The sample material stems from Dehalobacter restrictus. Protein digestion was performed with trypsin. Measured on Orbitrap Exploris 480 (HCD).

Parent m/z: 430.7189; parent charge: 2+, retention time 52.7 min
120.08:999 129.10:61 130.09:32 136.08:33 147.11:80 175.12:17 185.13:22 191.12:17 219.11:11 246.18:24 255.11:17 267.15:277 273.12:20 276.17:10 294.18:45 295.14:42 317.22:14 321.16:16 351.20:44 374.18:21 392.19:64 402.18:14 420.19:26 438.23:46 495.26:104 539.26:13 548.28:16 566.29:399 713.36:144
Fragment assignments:
147.11	y1 +K
294.18	y2 +F
351.20	y3 +G
438.23	y4 +S
495.26	y5 +G
566.29	y6 +A
713.36	y7 +F
295.14	b2 +FF
129.10	y1-H2O
130.09	y1-NH3
276.17	y2-H2O
548.28	y6-H2O
267.15	a2
191.12	internal FA-CO
219.11	internal FA
273.12	internal AGSG
120.08	imm F
Best hit: FFAGSGFK
Match confidence: 99%
Not ruled out: none in contention
Modifications: none
Molecular formula: C43H57N9O10
Precursor mass error: +0.5 ppm
Bond coverage: 7 of 7
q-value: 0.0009
Source protein: Phosphoglucosamine mutase (glmM, A0A857DJG1)
Residues the ladder does not order: none